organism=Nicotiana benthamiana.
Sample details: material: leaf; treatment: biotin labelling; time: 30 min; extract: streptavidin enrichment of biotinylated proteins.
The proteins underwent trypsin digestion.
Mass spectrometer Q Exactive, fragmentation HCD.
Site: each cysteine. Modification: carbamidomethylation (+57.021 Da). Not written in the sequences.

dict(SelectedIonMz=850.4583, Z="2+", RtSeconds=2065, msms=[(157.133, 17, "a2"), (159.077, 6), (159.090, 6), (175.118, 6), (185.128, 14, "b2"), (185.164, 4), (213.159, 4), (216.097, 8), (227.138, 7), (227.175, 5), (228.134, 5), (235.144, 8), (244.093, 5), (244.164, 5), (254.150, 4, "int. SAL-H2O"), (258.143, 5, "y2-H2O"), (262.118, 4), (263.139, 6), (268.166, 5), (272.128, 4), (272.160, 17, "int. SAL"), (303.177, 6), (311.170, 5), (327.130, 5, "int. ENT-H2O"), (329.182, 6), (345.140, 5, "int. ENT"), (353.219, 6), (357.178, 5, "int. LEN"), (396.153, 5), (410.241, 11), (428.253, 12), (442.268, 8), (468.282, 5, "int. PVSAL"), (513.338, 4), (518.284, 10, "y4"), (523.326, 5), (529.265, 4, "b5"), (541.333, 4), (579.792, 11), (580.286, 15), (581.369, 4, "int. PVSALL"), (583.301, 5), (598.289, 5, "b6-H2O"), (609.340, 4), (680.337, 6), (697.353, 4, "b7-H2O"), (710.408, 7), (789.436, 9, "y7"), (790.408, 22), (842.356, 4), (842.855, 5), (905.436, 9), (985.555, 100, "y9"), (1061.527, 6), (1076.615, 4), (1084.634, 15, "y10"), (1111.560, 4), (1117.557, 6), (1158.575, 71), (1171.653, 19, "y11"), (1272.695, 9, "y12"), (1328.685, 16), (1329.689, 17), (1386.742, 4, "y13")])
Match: ALENTSVPVSALLEEK, firm, 99%
PTMs: none | Intensity explained: 41% | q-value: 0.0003